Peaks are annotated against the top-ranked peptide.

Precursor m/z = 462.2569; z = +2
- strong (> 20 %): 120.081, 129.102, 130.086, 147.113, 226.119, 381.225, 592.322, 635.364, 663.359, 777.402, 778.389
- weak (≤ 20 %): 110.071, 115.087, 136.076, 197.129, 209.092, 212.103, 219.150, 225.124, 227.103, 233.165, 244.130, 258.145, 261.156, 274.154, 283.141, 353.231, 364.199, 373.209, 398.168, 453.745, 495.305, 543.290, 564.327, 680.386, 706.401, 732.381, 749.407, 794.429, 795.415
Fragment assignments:
* 147.113 = y1
* 261.156 = y2
* 543.290 = y5
* 225.124 = b2
* 381.225 = b3
* 592.322 = b5
* 663.359 = b6
* 777.402 = b7
* 129.102 = y1-H2O
* 130.086 = y1-NH3
* 244.130 = y2-NH3
* 364.199 = b3-NH3
* 197.129 = a2
* 353.231 = a3
* 564.327 = a5
* 635.364 = a6
* 749.407 = a7
* 453.745 = parent-NH3(2+)
* 283.141 = int. PNA
Peptide call: (pyro)-QIRPNANK
Posterior probability: 0.99
Chemical formula: C39H66N14O12
Calculated mass: 922.4985 Da
Backbone bonds with an ion: 5 of 7
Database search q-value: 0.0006
Measured neutral mass: 922.499 Da
Order not shown by the fragments: Q1-I2, P4-N5

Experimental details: The sample analysed here came from Fusobacterium nucleatum subsp. nucleatum ATCC 23726. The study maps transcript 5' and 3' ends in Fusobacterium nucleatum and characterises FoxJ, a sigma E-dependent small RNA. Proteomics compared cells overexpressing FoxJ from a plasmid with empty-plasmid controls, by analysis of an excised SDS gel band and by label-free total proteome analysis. Enzymatic digestion was performed using trypsin. Fragment spectra were generated by HCD and measured on Orbitrap Fusion.